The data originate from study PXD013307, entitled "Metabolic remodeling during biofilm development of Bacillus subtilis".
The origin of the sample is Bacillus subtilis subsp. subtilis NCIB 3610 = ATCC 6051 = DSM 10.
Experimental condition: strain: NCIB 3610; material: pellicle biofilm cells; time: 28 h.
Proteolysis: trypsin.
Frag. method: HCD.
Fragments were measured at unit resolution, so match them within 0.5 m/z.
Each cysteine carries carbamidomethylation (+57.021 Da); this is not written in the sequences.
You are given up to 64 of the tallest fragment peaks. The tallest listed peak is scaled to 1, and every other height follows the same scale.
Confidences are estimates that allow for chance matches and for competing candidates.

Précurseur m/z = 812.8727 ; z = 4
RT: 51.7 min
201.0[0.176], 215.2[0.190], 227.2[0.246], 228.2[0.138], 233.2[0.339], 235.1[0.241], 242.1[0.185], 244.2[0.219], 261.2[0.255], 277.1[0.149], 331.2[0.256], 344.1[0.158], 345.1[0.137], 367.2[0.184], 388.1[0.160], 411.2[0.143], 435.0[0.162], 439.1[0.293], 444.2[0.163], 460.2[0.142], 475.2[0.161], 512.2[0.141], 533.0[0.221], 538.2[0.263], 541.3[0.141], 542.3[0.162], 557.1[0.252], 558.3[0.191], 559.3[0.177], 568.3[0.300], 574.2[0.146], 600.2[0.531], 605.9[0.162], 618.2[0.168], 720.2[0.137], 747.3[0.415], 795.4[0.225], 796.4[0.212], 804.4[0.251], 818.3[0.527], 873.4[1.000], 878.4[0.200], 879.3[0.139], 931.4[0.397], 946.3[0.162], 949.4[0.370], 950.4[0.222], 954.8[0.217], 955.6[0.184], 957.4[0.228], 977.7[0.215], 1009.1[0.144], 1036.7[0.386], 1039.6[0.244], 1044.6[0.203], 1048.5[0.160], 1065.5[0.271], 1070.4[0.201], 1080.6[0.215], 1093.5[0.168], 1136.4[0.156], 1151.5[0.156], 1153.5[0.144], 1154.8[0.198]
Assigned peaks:
367.2  y(3) +GYK
949.4  y(8)
1080.6  y(9) +M
1151.5  y(10) +A
873.4  y(15)²⁺
954.8  y(16)²⁺ +Y
557.1  b(5)
1065.5  b(9)
931.4  y(8)-H2O
411.2  b(4)-H2O
1048.5  b(9)-NH3
950.4  y(8)+i
Call: IAEDQPYTFLYYPNNHMAMPENLEGYK
Est. probability: 90%
Also possible: none
Elemental formula: C148H210N34O45S2
Error: -0.4 ppm
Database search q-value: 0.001
Protein: Oligopeptide-binding protein AppA (appA, P42061)
Residues: 500-526
Species: Bacillus subtilis